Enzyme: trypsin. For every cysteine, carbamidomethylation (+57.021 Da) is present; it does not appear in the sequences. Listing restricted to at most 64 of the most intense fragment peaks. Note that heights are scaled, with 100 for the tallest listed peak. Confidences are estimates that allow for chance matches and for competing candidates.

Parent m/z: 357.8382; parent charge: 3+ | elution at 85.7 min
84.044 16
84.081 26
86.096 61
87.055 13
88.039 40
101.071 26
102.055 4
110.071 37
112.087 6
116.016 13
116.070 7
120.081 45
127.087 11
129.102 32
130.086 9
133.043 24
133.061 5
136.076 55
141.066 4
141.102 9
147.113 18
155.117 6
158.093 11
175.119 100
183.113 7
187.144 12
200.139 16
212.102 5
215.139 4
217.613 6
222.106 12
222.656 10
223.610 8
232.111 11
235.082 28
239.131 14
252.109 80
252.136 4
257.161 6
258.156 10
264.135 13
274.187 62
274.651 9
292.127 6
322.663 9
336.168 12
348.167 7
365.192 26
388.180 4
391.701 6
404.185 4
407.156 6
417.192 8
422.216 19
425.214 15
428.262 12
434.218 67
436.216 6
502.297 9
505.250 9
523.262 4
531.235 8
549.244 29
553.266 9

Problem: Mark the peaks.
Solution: [(175.119, "y1"), (252.109, "b2"), (434.218, "y3"), (274.187, "y2"), (86.096, "immonium L/I"), (88.039, "immonium D"), (110.071, "immonium H"), (549.244, "y4"), (235.082, "b2-NH3"), (365.192, "b3"), (133.043, "immonium C(cam)"), (422.216, "b4"), (87.055, "a1"), (158.093, "y1-NH3"), (505.250, "b5-H2O"), (417.192, "y3-NH3"), (531.235, "y4-H2O"), (348.167, "b3-NH3"), (217.613, "y3++"), (257.161, "y2-NH3"), (112.087, "immonium R-NH3"), (523.262, "b5")]

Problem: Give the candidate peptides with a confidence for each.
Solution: NHIGTDCVR (99%)